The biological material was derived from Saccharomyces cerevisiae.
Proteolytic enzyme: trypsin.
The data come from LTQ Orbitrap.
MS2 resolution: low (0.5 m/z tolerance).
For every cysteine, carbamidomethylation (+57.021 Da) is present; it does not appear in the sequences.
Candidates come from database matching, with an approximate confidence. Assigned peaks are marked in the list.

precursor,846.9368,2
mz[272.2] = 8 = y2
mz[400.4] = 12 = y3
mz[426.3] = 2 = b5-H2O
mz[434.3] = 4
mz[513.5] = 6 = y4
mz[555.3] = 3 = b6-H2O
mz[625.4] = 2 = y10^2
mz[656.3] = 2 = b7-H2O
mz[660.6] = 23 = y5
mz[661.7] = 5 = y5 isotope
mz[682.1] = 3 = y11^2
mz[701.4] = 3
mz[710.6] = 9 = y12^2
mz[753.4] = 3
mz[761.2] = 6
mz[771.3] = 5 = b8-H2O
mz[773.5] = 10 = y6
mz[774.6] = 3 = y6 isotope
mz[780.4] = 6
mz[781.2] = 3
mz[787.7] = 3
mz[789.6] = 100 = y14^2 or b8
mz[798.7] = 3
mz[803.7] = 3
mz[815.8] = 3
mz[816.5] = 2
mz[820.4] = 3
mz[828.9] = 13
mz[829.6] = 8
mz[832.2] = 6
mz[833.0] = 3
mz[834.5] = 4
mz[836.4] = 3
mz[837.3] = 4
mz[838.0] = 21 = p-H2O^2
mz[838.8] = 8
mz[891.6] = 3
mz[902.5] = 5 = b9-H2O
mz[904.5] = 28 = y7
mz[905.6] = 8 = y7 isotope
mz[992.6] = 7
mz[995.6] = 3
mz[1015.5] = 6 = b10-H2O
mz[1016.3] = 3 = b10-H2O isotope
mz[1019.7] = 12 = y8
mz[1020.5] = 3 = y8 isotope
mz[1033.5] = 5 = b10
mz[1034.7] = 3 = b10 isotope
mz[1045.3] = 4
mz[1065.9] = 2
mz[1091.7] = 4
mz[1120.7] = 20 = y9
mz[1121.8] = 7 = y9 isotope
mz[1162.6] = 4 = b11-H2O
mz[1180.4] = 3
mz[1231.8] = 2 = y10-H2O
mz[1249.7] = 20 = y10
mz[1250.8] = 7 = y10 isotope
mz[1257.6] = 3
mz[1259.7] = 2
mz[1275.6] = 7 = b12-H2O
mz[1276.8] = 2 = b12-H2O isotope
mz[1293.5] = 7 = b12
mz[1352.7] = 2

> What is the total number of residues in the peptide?
Length: 15 residues.

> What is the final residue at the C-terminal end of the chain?
Arginine [R].

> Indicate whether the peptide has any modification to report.
Negative.

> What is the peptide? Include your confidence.
#1 DGTGLETDMIFLKPR (99%)